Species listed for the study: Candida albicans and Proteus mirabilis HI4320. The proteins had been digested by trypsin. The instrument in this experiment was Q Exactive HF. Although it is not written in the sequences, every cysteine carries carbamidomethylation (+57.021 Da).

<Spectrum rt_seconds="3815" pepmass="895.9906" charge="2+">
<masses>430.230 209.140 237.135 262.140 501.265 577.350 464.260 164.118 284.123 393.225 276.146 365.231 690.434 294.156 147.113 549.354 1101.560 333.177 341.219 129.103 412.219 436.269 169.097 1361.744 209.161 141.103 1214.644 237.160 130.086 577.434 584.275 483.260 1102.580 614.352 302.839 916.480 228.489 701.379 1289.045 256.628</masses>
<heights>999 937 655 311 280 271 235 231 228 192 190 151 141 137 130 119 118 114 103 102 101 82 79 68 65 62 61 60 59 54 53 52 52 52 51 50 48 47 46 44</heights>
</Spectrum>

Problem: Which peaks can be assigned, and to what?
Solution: y1-18 = 129.103; y1-17 = 130.086; internal-AP-28 = 141.103; y1 = 147.113; internal-AP = 169.097; a2 = 209.140; b2 = 237.135; y2 = 262.140; b3-18 = 276.146; internal-PAD = 284.123; b3 = 294.156; y3 = 333.177; internal-GVAI = 341.219; a4 = 365.231; b4 = 393.225; y4-18 = 412.219; y4 = 430.230; a5 = 436.269; b5 = 464.260; y5-18 = 483.260; y5 = 501.265; a6 = 549.354; b6 = 577.350; y6 = 614.352; b7 = 690.434; y7 = 701.379; y9 = 916.480; y11 = 1101.560; y12 = 1214.644; b14 = 1361.744

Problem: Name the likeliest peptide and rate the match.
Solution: HVGVAIIGQTNSLAPADK
Estimated confidence: 99%

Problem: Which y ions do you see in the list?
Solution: y1, y2, y3, y4, y5, y6, y7, y9, y11 and y12.